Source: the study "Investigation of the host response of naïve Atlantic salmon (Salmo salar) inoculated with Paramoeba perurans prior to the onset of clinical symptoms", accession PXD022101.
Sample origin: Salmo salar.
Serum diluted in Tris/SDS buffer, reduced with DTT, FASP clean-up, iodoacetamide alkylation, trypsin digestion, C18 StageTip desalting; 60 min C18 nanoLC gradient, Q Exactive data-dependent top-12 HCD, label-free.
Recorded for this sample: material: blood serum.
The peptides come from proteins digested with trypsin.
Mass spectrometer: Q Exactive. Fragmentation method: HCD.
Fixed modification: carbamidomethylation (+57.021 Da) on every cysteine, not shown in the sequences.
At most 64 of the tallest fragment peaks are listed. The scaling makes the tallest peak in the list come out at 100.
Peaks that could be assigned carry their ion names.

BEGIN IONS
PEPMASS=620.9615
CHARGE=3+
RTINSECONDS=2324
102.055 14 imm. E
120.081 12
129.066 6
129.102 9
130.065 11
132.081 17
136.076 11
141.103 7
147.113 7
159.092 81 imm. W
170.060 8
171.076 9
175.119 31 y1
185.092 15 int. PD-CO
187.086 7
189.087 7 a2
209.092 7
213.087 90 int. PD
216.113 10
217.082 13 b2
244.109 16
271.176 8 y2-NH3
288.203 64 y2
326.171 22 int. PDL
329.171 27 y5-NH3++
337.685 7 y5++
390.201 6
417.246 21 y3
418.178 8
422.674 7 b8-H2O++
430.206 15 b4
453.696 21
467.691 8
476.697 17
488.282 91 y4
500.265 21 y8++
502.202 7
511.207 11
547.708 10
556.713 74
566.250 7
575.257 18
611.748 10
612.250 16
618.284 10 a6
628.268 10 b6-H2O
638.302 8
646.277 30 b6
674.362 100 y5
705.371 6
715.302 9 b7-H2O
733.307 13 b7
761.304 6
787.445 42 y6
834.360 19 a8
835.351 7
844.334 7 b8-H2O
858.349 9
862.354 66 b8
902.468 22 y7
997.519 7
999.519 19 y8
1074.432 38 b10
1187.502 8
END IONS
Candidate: TDGRTDSEPDLWAELR (confident)
Theoretical neutral mass: 1859.8650 Da; Precursor error: -1.2 ppm; Explained intensity: 70%; Neutral mass: 1859.863 Da